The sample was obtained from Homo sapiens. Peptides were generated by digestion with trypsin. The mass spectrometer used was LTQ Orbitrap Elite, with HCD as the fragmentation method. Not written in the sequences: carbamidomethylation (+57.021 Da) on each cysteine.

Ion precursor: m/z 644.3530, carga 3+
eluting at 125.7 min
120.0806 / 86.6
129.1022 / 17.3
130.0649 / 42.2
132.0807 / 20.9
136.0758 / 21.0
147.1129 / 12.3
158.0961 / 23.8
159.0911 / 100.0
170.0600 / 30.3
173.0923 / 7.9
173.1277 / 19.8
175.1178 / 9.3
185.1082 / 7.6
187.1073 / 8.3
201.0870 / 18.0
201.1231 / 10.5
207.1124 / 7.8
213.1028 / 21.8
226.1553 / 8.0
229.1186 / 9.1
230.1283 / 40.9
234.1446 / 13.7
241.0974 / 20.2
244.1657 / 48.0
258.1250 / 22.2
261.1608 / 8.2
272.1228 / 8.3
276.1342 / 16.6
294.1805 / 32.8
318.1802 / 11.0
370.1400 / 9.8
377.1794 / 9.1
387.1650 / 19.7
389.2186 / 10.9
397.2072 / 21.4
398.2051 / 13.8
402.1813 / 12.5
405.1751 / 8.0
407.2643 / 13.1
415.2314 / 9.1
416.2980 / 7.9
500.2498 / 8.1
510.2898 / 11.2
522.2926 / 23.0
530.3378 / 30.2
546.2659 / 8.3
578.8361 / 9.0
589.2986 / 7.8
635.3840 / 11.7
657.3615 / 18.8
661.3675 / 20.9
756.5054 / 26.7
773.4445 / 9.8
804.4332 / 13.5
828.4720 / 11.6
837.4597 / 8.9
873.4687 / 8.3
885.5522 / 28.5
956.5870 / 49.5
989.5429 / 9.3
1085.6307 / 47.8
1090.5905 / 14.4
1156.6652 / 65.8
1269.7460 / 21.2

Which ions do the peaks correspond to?
ion	m/z
immonium F	120.0806
y(1)-H2O	129.1022
y(1)	147.1129
immonium W	159.0911
int AE-CO	173.0923
int AE	201.0870
a(2)	230.1283
b(2)	258.1250
int FL	261.1608
int AEA	272.1228
int AGF	276.1342
int GFL	318.1802
b(3)	387.1650
int AGFL	389.2186
int EAGF	405.1751
y(3)	416.2980
y(4)	530.3378
y(10)++	578.8361
y(11)++	635.3840
y(6)	756.5054
y(15)-H2O++	828.4720
y(15)++	837.4597
y(7)	885.5522
y(8)	956.5870
y(9)	1085.6307
y(10)	1156.6652
y(11)	1269.7460

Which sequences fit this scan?
WAEAGFLAEAELLNLRK, probability 0.99

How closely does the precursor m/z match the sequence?
The computed m/z is 644.3510; the error is therefore +3.1 ppm.